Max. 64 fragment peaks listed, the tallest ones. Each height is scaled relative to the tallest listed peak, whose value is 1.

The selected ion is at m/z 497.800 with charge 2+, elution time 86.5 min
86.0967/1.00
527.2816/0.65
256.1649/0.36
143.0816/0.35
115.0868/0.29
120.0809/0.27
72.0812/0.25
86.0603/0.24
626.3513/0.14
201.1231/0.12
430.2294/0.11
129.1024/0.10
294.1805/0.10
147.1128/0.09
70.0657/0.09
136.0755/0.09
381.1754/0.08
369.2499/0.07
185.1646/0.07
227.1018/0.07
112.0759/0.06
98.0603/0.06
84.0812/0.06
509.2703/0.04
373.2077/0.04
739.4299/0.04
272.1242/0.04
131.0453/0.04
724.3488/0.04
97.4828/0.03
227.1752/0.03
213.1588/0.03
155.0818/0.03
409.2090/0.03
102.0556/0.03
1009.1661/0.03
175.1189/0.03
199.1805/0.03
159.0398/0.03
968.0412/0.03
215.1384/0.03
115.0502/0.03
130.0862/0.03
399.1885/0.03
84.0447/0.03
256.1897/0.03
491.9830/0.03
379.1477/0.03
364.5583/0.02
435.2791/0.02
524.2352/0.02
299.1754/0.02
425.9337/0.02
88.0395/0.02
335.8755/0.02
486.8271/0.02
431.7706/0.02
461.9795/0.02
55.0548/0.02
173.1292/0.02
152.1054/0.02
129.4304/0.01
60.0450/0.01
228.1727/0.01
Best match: [Carbamyl]-VLLVPGPEK (0.90)
Molecular formula: C46H79N11O13
Cleavages seen: 7 of 8
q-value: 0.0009
Protein's organism: Homo sapiens
Neutral mass: 993.585 Da
Order not fixed by the main ion series: P7-E8
Identified fragments:
- 70.0657: Imm-P
- 72.0812: Imm-V
- 84.0447: Imm-E-H2O
- 84.0812: Imm-K-NH3
- 86.0967: Imm-L/I
- 102.0556: Imm-E
- 115.0868: a1
- 129.1024: y1-H2O
- 130.0862: y1-NH3
- 143.0816: b1
- 147.1128: y1
- 155.0818: int(PG)
- 185.1646: int(LV-CO)
- 199.1805: int(LL-CO)
- 213.1588: int(LV)
- 227.1018: int(PE)
- 227.1752: int(LL)
- 228.1727: a2
- 256.1649: b2
- 369.2499: b3
- 373.2077: y3
- 381.1754: int(PGPE)
- 430.2294: y4
- 509.2703: y5-H2O
- 527.2816: y5
- 626.3513: y6
- 739.4299: y7

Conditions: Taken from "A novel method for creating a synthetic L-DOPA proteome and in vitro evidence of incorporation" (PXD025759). Sample origin: Homo sapiens. Experimental condition: strain: SH-SY5Y; material: cell lysate tryptic digest (pooled, untreated cells); treatment: tyrosinase conversion; dose: tyrosinase:peptide 10:1. The proteins had been digested by trypsin. The instrument was Q Exactive.